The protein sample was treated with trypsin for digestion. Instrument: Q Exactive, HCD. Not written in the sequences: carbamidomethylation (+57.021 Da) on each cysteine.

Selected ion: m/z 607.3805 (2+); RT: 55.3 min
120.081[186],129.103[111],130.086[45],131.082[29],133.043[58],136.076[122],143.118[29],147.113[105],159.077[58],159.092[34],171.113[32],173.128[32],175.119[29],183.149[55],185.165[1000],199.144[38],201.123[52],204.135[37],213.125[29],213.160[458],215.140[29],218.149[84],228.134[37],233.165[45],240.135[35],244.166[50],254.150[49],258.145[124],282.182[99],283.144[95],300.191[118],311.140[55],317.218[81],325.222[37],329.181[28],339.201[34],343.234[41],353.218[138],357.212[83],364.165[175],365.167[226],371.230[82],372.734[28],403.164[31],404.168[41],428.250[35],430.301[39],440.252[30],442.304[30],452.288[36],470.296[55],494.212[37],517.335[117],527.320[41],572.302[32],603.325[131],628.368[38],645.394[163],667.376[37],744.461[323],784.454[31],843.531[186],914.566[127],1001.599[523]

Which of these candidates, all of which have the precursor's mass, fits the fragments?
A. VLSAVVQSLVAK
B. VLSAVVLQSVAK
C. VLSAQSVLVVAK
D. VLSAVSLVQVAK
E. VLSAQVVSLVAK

A (VLSAVVQSLVAK). Number of matched b and y ions: 16 for A, 13 for B, 9 for C, 12 for D and 12 for E.

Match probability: 0.99
Fragment matches: [(147.113, "y1"), (218.149, "y2"), (317.218, "y3"), (430.301, "y4"), (517.335, "y5"), (645.394, "y6"), (744.461, "y7"), (372.734, "y7 2+"), (843.531, "y8"), (914.566, "y9"), (1001.599, "y10"), (213.160, "b2"), (300.191, "b3"), (371.230, "b4"), (470.296, "b5"), (784.454, "b8"), (129.103, "y1-H2O"), (130.086, "y1-NH3"), (201.123, "y2-NH3"), (628.368, "y6-NH3"), (282.182, "b3-H2O"), (353.218, "b4-H2O"), (452.288, "b5-H2O"), (185.165, "a2"), (343.234, "a4"), (442.304, "a5"), (131.082, "int. SA-CO"), (143.118, "int. AV-CO"), (159.077, "int. SA"), (171.113, "int. AV"), (199.144, "int. VV"), (228.134, "int. VQ"), (240.135, "int. SAV-H2O"), (258.145, "int. SAV"), (329.181, "int. QSL"), (357.212, "int. SAVV"), (428.250, "int. VQSL")]